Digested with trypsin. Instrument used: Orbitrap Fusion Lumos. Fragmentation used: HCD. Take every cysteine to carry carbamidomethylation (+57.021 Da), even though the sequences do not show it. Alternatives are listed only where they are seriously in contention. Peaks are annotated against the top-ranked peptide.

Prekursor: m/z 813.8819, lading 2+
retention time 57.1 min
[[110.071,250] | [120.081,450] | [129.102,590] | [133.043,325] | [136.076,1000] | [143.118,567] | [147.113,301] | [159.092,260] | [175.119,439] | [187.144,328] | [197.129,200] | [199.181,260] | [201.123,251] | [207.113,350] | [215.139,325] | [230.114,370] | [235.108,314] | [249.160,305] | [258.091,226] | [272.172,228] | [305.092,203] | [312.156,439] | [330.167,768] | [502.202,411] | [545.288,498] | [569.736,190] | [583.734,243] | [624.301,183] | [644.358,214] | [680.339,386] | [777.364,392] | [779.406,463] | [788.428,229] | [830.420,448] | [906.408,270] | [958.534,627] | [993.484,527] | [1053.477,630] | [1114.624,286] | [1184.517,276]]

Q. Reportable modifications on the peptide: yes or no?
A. The answer is no.

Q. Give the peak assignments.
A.
m/z 147.11: y1 +K
m/z 777.36: y7
m/z 906.41: y8 +E
m/z 1053.48: y9 +F
m/z 1184.52: y10 +M
m/z 215.14: b2 +IT
m/z 330.17: b3 +D
m/z 129.10: y1-H2O
m/z 197.13: b2-H2O
m/z 312.16: b3-H2O
m/z 187.14: a2
m/z 120.08: immonium F

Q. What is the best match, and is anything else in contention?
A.
- ITDLMFEGTEDDLK, 99%

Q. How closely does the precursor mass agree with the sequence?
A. The expected m/z is 813.8820, making the error -0.1 ppm.